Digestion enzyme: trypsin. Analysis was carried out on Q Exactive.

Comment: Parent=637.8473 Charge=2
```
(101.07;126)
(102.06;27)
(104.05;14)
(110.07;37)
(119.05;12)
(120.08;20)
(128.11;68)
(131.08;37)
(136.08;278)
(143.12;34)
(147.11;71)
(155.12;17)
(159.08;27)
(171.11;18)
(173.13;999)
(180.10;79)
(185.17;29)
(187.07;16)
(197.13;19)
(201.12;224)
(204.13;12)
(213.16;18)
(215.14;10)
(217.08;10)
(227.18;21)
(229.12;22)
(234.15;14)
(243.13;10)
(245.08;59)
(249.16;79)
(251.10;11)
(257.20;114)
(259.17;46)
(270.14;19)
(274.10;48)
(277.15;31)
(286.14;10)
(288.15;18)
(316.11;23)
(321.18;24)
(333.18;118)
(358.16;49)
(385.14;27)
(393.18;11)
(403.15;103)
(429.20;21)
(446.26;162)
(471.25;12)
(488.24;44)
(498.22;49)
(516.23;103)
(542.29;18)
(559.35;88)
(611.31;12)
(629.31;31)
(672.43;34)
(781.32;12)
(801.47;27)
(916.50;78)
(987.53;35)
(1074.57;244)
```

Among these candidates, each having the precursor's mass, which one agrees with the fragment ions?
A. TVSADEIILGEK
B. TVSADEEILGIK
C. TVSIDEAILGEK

A fits best. b and y ions with a match: 11 for A, 8 for B and 8 for C.

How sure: confident, 99%
Peak identities:
102.06 → imm E
131.08 → int SA-CO
143.12 → int LG-CO
147.11 → y1
159.08 → int SA
171.11 → int LG
173.13 → a2
187.07 → int AD
201.12 → b2
215.14 → int EI-CO
217.08 → int DE-CO
227.18 → int II
243.13 → int EI
245.08 → int DE
270.14 → b3-H2O
274.10 → int SAD
288.15 → b3
316.11 → int ADE
333.18 → y3
358.16 → int DEI
403.15 → int SADE
429.20 → int ADEI
446.26 → y4
471.25 → int DEII
559.35 → y5
672.43 → y6
801.47 → y7
916.50 → y8
987.53 → y9
1074.57 → y10